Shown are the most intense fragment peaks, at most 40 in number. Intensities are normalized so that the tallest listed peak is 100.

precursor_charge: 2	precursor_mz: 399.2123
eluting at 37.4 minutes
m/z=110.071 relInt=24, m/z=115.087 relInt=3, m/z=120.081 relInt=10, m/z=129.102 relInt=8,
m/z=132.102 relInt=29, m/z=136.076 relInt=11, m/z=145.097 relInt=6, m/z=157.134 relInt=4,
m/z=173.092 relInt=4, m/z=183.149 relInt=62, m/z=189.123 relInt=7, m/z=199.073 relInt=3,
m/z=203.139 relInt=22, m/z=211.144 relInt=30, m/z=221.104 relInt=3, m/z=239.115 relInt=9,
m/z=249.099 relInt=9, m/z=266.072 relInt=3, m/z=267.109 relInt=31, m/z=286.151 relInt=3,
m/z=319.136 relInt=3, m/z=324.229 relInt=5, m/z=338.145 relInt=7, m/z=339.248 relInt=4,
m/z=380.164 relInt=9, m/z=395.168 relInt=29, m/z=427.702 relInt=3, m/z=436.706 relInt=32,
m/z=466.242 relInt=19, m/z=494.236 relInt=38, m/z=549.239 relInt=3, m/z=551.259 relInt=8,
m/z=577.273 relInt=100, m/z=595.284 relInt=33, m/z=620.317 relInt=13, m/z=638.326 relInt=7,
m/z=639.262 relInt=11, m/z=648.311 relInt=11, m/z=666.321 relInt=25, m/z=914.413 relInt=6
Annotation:
132.102  y1 +L
203.139  y2 +A
267.109  b2 +HE
338.145  b3 +A
395.168  b4 +G
494.236  b5 +V
595.284  b6 +T
666.321  b7 +A
249.099  b2-H2O
577.273  b6-H2O
648.311  b7-H2O
239.115  a2
466.242  a5
638.326  a7
145.097  int TA-CO
173.092  int TA
110.071  imm. H
Top hit: HEAGVTAL, confident, 98%
Molecular formula: C34H56N10O12
Intensity explained: 62%
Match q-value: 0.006
Protein: Ankyrin repeat and LEM domain-containing protein 2 (ANKLE2, Q86XL3)
Location: 123-130
Taxon: Homo sapiens
Neutral mass: 796.410 Da

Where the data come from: This sample is of Homo sapiens origin. The workflow contained no protease digestion step. The mass spectrometer used for acquisition was Orbitrap Ascend.